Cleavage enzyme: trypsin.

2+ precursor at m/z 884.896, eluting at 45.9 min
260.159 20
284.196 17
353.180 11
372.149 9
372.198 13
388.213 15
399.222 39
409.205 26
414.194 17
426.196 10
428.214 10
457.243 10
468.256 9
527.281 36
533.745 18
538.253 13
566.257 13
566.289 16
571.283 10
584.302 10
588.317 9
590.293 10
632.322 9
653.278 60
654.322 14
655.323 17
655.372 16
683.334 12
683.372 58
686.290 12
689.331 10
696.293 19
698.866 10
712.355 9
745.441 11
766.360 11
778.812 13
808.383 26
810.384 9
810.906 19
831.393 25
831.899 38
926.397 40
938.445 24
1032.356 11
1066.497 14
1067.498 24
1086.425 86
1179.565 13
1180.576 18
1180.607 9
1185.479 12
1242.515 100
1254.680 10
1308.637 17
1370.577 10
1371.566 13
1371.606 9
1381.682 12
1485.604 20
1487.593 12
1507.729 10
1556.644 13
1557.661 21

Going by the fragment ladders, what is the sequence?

The precursor m/z of 884.896 at charge 2+ translates to a neutral mass of 1767.777 Da.

From a start of water plus a proton (19.018), the y ions read from the C-terminal end:
y(n) 409.205: +390.187 = a gap, left open
y(n) 538.253: +129.048 = E
y(n) 653.278: +115.025 = D
y(n) 766.360: +113.082 = L/I
y(n) 926.397: +160.037 = C(+57.02)
y(n) 1086.425: +160.028 = C(+57.02)
y(n) 1185.479: +99.054 = V
y(n) 1242.515: +57.036 = G
y(n) 1370.577: +128.062 = Q
y(n) 1485.604: +115.027 = D
y(n) 1556.644: +71.040 = A
What is left from the last y ion to MH+: 212.14 = a gap, perhaps L/I + V

The b ions, taken from the N-terminus, build up from a proton (1.007):
b(n) 284.196: +283.189 = a gap, left open
b(n) 399.222: +115.026 = D
b(n) 527.281: +128.059 = Q
b(n) 584.302: +57.021 = G
b(n) 683.372: +99.070 = V

Combined: {212.14}ADQGVC[Carbamidomethyl]C[Carbamidomethyl]LDE{390.187}. These steps give only the mass of each gap. L is written for L/I.

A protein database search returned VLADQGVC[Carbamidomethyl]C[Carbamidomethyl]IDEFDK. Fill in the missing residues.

The gap of 212.14 is VL, calculated 212.152.
The gap of 390.187 is FDK, calculated 390.190.
Calculated mass 1767.781 Da; observed 1767.777 Da.

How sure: almost certain, 99%
Ion assignments: b3 = 284.196; int(ADQG) = 372.149; b4 = 399.222; y3 = 409.205; int(LADQ) = 428.214; b5 = 527.281; y4 = 538.253; b6-H2O = 566.289; b6 = 584.302; y5 = 653.278; b7 = 683.372; y6 = 766.360; y13++ = 778.812; y7 = 926.397; y8 = 1086.425; y9 = 1185.479; y10 = 1242.515; y11 = 1370.577; y12 = 1485.604; y13 = 1556.644